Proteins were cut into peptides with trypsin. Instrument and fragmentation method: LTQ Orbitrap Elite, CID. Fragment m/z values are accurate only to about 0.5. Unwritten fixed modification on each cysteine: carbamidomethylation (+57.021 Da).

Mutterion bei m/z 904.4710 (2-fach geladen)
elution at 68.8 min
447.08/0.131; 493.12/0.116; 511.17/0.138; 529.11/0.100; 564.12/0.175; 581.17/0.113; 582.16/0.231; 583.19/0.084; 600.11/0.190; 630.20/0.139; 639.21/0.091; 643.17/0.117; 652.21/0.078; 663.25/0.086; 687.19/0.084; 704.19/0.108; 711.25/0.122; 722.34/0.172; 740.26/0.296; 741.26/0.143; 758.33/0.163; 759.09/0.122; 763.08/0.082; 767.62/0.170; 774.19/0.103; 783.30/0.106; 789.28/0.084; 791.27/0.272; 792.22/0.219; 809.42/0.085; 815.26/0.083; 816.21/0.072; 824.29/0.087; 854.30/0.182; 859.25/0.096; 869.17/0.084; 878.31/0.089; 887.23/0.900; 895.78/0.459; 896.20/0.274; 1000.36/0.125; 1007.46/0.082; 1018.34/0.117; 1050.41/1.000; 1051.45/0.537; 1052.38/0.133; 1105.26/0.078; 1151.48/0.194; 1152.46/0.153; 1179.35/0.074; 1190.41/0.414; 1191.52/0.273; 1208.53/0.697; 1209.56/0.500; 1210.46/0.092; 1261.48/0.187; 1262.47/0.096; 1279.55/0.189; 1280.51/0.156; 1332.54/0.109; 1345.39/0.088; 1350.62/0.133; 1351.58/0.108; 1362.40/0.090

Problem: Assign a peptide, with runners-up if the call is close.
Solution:
1. ATTLAAAGTPVAMAYVGSR (confidence 0.99)

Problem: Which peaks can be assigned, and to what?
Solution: b6-H2O at 511.17; b6 at 529.11; y5 at 581.17; b7-H2O at 582.16; b7-H2O isotope at 583.19; b7 at 600.11; b8-H2O at 639.21; y6 at 652.21; y15^2 at 711.25; b9-H2O at 740.26; b9-H2O isotope at 741.26; b9 at 758.33; y7 at 783.30; y8 at 854.30; precursor-H2O^2 at 895.78; b12-H2O at 1007.46; y10 at 1050.41; y10 isotope at 1051.45; y11 at 1151.48; y11 isotope at 1152.46; y12 at 1208.53; y12 isotope at 1209.56; y13 at 1279.55; y13 isotope at 1280.51; y14-H2O at 1332.54; y14 at 1350.62; y14 isotope at 1351.58